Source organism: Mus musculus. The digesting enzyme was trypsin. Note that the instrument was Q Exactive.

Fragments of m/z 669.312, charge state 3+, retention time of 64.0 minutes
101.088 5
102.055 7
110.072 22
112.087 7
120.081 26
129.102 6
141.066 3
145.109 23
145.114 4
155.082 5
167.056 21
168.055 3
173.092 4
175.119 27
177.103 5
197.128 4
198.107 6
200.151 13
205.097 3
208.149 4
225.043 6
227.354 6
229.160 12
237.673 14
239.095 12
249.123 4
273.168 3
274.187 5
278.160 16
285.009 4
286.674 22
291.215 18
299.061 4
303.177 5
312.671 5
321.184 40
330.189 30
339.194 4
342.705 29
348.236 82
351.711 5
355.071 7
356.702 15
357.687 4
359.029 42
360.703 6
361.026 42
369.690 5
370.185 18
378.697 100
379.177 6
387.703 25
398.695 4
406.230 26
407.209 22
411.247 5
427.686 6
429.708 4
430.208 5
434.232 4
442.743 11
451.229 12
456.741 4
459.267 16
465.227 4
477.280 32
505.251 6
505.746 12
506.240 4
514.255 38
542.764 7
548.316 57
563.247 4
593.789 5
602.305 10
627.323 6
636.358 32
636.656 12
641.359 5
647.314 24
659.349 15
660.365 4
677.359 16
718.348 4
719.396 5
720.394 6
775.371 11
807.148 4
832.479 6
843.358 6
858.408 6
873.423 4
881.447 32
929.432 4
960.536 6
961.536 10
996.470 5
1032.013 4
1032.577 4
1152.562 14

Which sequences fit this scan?
[+144.1021]-RRDS[+79.9663]DGVDGFEAEGK[+144.1021]
Est. probability: 0.99
Other possibilities: none

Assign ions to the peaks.
102.055 (imm(E)) | 112.087 (imm(R-NH3)) | 120.081 (imm(F)) | 145.109 (intact tag) | 177.103 (internal-GF-CO) | 205.097 (internal-GF) | 229.160 (b2^2) | 274.187 (y1-NH3) | 278.160 (b3-NH3^2) | 286.674 (b3^2) | 291.215 (y1) | 321.184 (b4-H3PO4^2) | 348.236 (y2) | 378.697 (b5-H3PO4^2) | 407.209 (b6-H3PO4^2) | 427.686 (b5^2) | 456.741 (b7-H3PO4^2) | 459.267 (y3-H2O) | 477.280 (y3) | 514.255 (b8-H3PO4^2) | 542.764 (b9-H3PO4^2) | 548.316 (y4) | 563.247 (b8^2) | 636.656 (precursor-H3PO4^3) | 641.359 (b4-H3PO4) | 659.349 (y5-H2O) | 677.359 (y5) | 881.447 (y7) | 996.470 (y8) | 1152.562 (y10)

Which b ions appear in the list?
b2, b3, b5 and b8.

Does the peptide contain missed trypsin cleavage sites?
2, located after R1 and R2.

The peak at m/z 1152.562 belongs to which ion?
m/z 1152.562 is due to y10, that is, the last 10 residues (GVDGFEAEGK), charge 1+.